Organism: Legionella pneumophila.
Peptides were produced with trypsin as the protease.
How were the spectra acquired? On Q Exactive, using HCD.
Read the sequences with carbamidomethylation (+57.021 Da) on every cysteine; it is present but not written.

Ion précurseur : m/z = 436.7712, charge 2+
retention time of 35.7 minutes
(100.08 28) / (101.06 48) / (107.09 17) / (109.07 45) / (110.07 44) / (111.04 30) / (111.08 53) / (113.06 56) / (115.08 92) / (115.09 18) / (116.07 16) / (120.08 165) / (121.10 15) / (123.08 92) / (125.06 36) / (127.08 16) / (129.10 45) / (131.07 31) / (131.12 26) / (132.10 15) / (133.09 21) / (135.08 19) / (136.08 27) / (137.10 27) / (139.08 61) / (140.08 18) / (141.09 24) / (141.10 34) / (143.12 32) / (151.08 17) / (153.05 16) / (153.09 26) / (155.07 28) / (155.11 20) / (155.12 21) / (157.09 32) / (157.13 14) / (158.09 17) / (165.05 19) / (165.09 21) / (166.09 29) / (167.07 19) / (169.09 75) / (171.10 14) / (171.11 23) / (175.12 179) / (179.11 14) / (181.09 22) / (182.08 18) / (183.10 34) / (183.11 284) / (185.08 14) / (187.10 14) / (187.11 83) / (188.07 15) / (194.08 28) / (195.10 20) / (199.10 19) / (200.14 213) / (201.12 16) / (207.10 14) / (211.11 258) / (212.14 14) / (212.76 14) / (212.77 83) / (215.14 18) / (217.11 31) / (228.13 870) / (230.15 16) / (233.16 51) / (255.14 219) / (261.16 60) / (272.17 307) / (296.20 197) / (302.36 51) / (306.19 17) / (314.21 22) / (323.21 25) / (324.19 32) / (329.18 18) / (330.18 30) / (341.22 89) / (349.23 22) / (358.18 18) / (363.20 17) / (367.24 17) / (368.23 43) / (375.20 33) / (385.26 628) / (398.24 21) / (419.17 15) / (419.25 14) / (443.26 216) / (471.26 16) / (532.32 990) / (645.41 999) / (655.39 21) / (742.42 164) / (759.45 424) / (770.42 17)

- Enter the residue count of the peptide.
  7 amino acid residues.

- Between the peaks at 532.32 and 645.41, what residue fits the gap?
  For a gap of 113.09, the match is leucine or isoleucine (L/I), with residue mass 113.08.

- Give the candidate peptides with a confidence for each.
  LNLFLPR
Confidence: 99%

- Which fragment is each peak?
  120.08 -> imm(F); 158.09 -> y1-NH3+; 175.12 -> y1+; 200.14 -> a2+; 211.11 -> b2-NH3+; 228.13 -> b2+; 233.16 -> internal-LF-CO; 255.14 -> y2-NH3+; 261.16 -> internal-LF; 272.17 -> y2+; 323.21 -> y5++; 324.19 -> b3-NH3+; 341.22 -> b3+; 367.24 -> y3-H2O+; 368.23 -> y3-NH3+; 375.20 -> internal-NLF; 385.26 -> y3+; 471.26 -> b4-NH3+; 532.32 -> y4+; 645.41 -> y5+; 742.42 -> y6-NH3+; 759.45 -> y6+

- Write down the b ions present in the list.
  b2 and b3.